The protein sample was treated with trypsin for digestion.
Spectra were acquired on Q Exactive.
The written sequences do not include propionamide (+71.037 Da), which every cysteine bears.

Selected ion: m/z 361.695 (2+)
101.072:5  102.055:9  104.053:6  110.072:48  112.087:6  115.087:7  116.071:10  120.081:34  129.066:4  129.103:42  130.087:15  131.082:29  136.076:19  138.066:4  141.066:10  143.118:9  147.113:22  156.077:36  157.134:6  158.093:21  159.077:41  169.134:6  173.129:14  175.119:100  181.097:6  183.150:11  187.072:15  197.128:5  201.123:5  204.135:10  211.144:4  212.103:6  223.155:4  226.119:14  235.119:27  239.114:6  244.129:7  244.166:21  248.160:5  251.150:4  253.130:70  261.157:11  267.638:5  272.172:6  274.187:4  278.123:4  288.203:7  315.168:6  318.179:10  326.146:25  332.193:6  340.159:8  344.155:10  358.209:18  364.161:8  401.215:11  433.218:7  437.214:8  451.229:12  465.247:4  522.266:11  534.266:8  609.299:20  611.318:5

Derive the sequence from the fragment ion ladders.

Precursor record: m/z 361.695 | charge 2+ | neutral mass 721.375 Da.

y ladder, read from the C-terminal end, beginning with water plus a proton (19.018):
y1 147.113: +128.095 = K
y2 204.135: +57.022 = G
y3 261.157: +57.022 = G
y4 318.179: +57.022 = G
y5 465.247: +147.068 = F
y6 522.266: +57.019 = G
y7 609.299: +87.033 = S
Taking the last y ion from MH+ leaves 113.08 = L/I

LSGFGGGK, calculated mass 721.376 Da, is the peptide that was matched. The steps do not tell L from I, so the letters chosen there are not shown by the ladders.

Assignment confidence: confident, 99%
Peaks accounted for: imm F (120.08); y1-H2O (129.10); y1-NH3 (130.09); y1 (147.11); a2 (173.13); b2 (201.12); y2 (204.14); y3-NH3 (244.13); y3 (261.16); y4 (318.18); y5 (465.25); y6 (522.27); y7 (609.30)